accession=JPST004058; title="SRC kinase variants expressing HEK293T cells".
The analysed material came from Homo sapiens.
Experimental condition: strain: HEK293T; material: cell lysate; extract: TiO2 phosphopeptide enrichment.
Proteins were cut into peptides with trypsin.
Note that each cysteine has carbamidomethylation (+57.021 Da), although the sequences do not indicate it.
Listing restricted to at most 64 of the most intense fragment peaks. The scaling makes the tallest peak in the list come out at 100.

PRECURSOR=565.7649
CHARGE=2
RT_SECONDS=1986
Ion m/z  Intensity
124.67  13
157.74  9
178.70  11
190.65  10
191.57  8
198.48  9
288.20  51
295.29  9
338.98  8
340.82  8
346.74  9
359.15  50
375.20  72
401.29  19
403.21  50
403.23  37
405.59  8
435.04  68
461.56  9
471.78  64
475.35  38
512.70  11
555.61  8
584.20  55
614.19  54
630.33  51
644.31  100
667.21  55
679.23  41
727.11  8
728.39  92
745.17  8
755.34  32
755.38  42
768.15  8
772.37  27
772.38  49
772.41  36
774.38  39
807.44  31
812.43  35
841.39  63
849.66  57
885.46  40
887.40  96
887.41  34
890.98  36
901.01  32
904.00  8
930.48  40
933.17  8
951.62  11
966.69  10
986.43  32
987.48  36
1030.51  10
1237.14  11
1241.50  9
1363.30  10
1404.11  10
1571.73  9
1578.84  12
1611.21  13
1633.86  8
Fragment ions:
y2	288.20
y3	401.29
y4	644.31
y5	772.38
y6	887.40
b4	359.15
y5-NH3	755.34
Likeliest peptide: GSVDQY[Phospho]LLR
Conf.: 0.99
Mods: phosphorylation on Y6
Molecular formula: C46H76N13O18P
Theoretical neutral mass: 1129.5169 Da
Precursor error: -1.5 ppm
Matched intensity: 21%
Backbone bonds with an ion: 5 of 8
Neutral mass: 1129.515 Da
Order not shown by the fragments: G1-V3, L8-R9